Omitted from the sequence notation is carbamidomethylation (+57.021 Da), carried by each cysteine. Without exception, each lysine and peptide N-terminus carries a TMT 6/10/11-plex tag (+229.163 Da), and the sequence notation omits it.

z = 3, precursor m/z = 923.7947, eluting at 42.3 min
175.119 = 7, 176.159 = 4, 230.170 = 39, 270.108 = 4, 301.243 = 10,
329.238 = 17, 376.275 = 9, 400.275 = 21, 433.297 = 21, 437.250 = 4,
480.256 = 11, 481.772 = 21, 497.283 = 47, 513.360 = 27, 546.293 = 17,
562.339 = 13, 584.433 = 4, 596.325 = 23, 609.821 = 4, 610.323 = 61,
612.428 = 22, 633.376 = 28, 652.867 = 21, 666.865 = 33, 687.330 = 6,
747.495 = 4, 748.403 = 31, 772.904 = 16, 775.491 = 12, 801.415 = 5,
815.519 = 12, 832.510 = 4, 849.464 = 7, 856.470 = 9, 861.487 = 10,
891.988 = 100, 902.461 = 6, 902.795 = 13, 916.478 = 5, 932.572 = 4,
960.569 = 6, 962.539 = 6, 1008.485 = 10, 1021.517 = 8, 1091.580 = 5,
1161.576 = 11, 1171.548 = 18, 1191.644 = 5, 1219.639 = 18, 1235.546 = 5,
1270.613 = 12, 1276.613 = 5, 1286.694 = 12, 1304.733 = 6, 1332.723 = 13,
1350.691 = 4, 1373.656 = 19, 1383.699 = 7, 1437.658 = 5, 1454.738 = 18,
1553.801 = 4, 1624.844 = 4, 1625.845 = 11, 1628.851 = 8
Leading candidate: MEKDEQIPDGM[Oxidation]CIDAEGK (confident)
Modified residues: oxidation on M11 | Formula: C107[13C]12H196N25[15N]3O40S3 | Calculated mass: 2768.3639 Da | Precursor error: -0.6 ppm | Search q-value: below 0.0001 | Protein: Regucalcin (Rgn, Q64374) | Taxon: Mus musculus | Observed mass: 2768.362 Da | Residues whose order the peaks leave open: M1-D4, P8-D9
Peak labels:
376.275,y1
433.297,y2
562.339,y3
633.376,y4
748.403,y5
861.487,y6
1021.517,y7
1437.658,y11
962.539,b4
481.772,b4 2+
1091.580,b5
546.293,b5 2+
1219.639,b6
610.323,b6 2+
1332.723,b7
666.865,b7 2+
772.904,b9 2+
801.415,b10 2+
1161.576,y9-CH4SO
1373.656,y11-CH4SO
1191.644,a6
1304.733,a7
902.461,precursor-CH4SO 3+
270.108,internal PDG
230.170,cleaved tag
902.795,precursor-CH4SO 3+ iso1

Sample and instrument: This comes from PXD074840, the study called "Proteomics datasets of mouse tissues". Organism(s): Mus musculus. Conditions of this sample: strain: C57BL/6N; sex: male and female mixed in TMT set. The digestion used trypsin. The fragmentation method was HCD, and the measurements were made on Orbitrap Exploris 240.